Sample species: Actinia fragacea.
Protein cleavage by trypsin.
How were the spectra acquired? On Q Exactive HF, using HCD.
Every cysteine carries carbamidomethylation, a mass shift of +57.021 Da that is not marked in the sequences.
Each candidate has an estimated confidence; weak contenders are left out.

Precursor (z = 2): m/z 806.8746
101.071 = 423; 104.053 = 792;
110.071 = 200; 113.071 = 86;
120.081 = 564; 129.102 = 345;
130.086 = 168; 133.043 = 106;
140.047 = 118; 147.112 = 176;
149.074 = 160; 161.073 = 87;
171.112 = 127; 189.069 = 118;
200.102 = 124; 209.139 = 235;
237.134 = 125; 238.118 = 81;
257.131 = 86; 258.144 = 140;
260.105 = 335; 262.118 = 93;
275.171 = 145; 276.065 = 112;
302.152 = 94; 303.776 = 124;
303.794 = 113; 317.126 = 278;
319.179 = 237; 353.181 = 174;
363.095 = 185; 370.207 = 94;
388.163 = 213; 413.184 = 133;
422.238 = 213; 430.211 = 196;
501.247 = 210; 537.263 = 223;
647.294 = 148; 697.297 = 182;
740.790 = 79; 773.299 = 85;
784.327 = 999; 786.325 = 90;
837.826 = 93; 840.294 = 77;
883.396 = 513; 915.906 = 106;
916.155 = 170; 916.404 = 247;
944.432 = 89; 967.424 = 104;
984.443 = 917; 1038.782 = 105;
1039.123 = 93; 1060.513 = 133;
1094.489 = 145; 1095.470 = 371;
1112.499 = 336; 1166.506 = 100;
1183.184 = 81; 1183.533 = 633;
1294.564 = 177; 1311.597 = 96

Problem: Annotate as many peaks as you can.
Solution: 147.112 y1, 275.171 y2, 422.238 y3, 537.263 y4, 697.297 y5, 784.327 y6, 883.396 y7, 984.443 y8, 1112.499 y9, 1183.533 y10, 1311.597 y11, 171.112 b2, 302.152 b3, 430.211 b4, 501.247 b5, 129.102 y1-H2O, 130.086 y1-NH3, 258.144 y2-NH3, 967.424 y8-NH3, 1094.489 y9-H2O, 1095.470 y9-NH3, 1166.506 y10-NH3, 1294.564 y11-NH3, 647.294 y11-H2O++, 413.184 b4-NH3, 161.073 int GM-CO, 189.069 int GM, 200.102 int QA, 260.105 int MQ, 276.065 int CD, 317.126 int GMQ, 363.095 int SCD, 388.163 int GMQA, 101.071 Imm-Q, 104.053 Imm-M, 120.081 Imm-F, 133.043 Imm-C(cam)

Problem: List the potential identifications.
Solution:
  LGMQAQTVSCDFQK (confidence 99%)

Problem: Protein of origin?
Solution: Proteasome subunit beta (LOC116295665, A0A6P8HVM2, Actinia tenebrosa), residues 28 to 41.

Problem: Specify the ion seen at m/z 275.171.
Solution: m/z 275.171 is labelled y2, which refers to the last 2 residues (QK), charge 1+.

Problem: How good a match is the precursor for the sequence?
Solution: The mass error is -2.4 ppm, as the calculated m/z is 806.8765.

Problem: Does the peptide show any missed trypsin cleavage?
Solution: There are none.